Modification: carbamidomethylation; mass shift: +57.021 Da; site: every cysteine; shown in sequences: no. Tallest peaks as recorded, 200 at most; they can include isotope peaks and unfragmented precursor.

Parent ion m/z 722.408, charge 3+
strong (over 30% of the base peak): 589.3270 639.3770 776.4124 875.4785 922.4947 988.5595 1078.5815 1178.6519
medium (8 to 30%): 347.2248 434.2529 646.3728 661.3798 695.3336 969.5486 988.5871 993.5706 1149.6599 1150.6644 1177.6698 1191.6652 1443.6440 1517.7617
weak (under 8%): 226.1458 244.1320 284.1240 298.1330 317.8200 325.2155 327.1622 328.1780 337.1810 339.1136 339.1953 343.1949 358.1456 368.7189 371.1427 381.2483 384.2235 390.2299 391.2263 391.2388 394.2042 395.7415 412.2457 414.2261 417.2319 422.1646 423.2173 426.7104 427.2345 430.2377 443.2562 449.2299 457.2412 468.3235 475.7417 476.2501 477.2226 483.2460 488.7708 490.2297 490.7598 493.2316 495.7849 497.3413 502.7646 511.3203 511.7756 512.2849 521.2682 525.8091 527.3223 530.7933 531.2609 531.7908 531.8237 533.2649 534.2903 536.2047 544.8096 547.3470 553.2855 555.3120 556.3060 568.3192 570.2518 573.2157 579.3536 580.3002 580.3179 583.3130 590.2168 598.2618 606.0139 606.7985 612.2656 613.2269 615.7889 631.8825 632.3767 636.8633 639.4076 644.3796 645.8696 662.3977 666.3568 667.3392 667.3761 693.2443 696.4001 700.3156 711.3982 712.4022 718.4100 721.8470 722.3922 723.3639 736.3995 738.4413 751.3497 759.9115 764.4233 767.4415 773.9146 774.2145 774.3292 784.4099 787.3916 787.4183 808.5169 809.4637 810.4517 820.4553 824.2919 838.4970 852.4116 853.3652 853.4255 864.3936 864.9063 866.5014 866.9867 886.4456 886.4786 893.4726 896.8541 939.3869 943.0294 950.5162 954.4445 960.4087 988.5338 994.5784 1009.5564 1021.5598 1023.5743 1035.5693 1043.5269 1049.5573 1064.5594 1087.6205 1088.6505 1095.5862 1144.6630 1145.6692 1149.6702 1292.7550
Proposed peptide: KVPSGGLPADVGVIVDNISTVK (prob. 99%)
Modified residues: none | Molecular formula: C96H165N25O31 | Intensity explained: 47%
Labelled peaks:
mz,ion
875.4785,y8
1078.5815,b12
776.4124,y7
639.3770,b7
988.5595,y9
922.4947,b10
589.3270,b13++
434.2529,y4
347.2248,y3
661.3798,y6
993.5706,a11
1144.6630,y11
580.3179,b13-H2O++
636.8633,b14-H2O++
502.7646,b11-NH3++
412.2457,b4
284.1240,internal PAD
368.7189,b8++
645.8696,b14++
1021.5598,b11
417.2319,y4-NH3
325.2155,b3
547.3470,y5
1145.6692,y11 isotope
530.7933,b12-H2O++
994.5784,a11 isotope
820.4553,y16++
1087.6205,y10
718.4100,b8-H2O

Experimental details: Proteolytic enzyme: trypsin.